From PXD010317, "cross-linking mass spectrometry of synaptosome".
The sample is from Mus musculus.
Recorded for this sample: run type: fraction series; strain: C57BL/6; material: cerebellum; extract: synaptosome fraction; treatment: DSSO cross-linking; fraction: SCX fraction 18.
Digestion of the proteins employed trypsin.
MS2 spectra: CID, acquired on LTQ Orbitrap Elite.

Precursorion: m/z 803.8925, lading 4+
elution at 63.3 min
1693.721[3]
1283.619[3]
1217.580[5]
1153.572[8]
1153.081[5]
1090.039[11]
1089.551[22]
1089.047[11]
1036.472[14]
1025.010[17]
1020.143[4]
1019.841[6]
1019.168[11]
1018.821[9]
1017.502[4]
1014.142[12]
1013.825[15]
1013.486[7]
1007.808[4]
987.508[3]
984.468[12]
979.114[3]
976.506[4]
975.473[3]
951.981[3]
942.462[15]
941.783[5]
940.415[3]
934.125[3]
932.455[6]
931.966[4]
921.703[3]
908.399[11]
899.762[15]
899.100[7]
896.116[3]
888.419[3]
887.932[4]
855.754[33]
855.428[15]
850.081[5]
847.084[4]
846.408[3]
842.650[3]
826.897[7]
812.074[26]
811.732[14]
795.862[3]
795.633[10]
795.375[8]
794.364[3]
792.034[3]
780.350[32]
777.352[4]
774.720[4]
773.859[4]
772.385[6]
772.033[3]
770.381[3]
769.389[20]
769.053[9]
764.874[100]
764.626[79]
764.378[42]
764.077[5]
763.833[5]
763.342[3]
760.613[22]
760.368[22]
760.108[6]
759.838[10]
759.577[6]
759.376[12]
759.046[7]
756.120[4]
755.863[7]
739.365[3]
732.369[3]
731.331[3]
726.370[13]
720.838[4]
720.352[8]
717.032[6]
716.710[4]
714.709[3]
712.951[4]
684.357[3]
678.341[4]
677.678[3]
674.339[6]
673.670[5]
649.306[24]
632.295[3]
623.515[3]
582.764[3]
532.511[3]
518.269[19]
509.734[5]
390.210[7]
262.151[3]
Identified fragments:
262.151: y2 +SR
390.210: y3 +Q
518.269: y4 +Q
649.306: y5 +M
780.350: y6 +M
908.399: y7 +Q
1036.472: y8 +Q
582.764: y9++ +Q
632.295: y10++ +V
732.369: y12++ +LS
1018.821: y26+++
764.378: y26++++
826.897: b15++
931.966: b17++ +PL
975.473: b18++ +S
1025.010: b19++ +V
1089.047: b20++ +Q
726.370: b20+++
1153.081: b21++ +Q
769.053: b21+++
811.732: b22+++ +Q
855.428: b23+++ +M
899.100: b24+++ +M
941.783: b25+++ +Q
984.468: b26+++ +Q
1013.486: b27+++ +S
509.734: y8-H2O++
772.385: y13-NH3++
942.462: y16-H2O++
795.375: b8-NH3
764.626: y26++++ isotope
764.874: y26++++ 2nd isotope
769.389: b21+++ isotope
1013.825: b27+++ isotope
1089.551: b20++ isotope
1153.572: b21++ isotope
Putative peptide: SAPSANRQQQDQQGRPLSVQQQMMQQSR
Confidence in the match: 99%
Could also be: none in contention
Mass error: +2.7 ppm | Bond coverage: 14 of 27 | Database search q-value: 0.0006 | Protein: Trinucleotide repeat-containing gene 6A protein (Tnrc6a, Q3UHK8) | Taxon: Mus musculus | Order not fixed by the main ion series: S1-A2, P3-R15